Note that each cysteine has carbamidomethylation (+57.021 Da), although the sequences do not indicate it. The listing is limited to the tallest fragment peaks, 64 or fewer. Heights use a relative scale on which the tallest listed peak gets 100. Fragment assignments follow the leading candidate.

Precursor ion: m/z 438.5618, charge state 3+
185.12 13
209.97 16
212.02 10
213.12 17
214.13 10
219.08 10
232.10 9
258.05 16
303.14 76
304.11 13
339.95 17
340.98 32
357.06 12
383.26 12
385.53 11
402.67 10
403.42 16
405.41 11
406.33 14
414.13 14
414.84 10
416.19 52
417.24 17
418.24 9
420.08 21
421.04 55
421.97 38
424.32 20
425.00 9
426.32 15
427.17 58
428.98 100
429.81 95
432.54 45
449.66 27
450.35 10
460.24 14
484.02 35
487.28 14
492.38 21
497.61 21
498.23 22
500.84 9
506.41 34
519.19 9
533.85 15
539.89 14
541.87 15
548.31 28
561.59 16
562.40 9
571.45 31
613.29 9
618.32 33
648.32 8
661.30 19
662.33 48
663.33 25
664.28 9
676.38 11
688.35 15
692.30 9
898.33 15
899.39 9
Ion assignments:
219.08: b2
232.10: y2
303.14: y3
414.13: b8(2+)
416.19: y4
417.24: y4 isotope
432.54: p-H2O(3+)
449.66: b9(2+)
484.02: y10(2+) or b4
487.28: y5
506.41: b10(2+)
541.87: b11(2+)
548.31: y11(2+)
898.33: b9
899.39: b9 isotope
Call: FAQHTGANAIAGR
How sure: 0.99
Close rivals: none in contention
Molecular formula: C56H88N20O17
Monoisotopic mass: 1312.6636 Da
Explained intensity: 28%
Stretches of unproven order: F1-A2, Q3-N8, G12-R13

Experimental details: Cleaved with trypsin. The technique used to fragment the peptides was CID. Expect fragment mass errors of up to 0.5 m/z.